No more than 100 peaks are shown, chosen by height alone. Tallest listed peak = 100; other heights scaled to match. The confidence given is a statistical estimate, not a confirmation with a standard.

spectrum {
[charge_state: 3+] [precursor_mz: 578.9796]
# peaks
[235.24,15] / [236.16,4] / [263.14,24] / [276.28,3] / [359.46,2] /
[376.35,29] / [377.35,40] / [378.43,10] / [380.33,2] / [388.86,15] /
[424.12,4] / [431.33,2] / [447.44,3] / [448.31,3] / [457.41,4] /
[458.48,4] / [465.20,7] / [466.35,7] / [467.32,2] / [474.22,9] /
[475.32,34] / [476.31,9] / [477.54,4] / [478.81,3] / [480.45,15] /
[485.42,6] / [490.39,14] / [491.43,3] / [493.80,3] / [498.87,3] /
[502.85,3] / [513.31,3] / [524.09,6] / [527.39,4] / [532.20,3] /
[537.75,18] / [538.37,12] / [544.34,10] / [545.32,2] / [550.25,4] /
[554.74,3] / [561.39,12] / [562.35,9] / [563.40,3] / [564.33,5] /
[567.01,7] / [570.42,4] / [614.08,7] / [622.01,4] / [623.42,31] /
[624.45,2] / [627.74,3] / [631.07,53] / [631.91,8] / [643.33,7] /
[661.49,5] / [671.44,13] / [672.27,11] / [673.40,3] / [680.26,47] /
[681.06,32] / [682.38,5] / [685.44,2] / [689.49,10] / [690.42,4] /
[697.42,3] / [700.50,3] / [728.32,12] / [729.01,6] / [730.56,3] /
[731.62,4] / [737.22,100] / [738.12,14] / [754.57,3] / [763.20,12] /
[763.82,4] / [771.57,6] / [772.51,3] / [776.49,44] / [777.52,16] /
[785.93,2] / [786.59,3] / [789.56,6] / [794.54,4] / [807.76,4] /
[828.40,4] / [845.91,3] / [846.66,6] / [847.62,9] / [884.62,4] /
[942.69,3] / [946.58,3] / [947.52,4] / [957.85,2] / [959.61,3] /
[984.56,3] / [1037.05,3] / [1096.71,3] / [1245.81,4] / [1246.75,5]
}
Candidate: DFLVSVQGISQAITEK
Assignment confidence: 0.99
Molecular formula: C77H127N19O26
Error: -1.7 ppm
Explained intensity: 63%
Cleavages seen: 12 of 15
Neutral mass: 1733.917 Da
Order not fixed by the main ion series: D1-F2, S5-V6, E15-K16
Fragment assignments: 276.28 is y2; 377.35 is y3; 490.39 is y4; 561.39 is y5; 689.49 is y6; 776.49 is y7; 388.86 is y7²⁺; 946.58 is y9; 474.22 is y9²⁺; 537.75 is y10²⁺; 631.07 is y12²⁺; 737.22 is y14²⁺; 263.14 is b2; 376.35 is b3; 475.32 is b4; 661.49 is b6; 789.56 is b7; 846.66 is b8; 959.61 is b9; 480.45 is b9²⁺; 1245.81 is b12; 623.42 is b12²⁺; 235.24 is a2; 544.34 is b5-H2O or y5-NH3; 680.26 is b13²⁺ or y13²⁺; 378.43 is y3 13C; 476.31 is b4 13C; 491.43 is y4 13C; 690.42 is y6 13C; 777.52 is y7 13C

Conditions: Species listed for the study: Bathymodiolus thermophilus and Bathymodiolus azoricus. Experimental condition: material: gill tissue. Digest: trypsin. Fragments were measured at unit resolution, so match them within 0.5 m/z.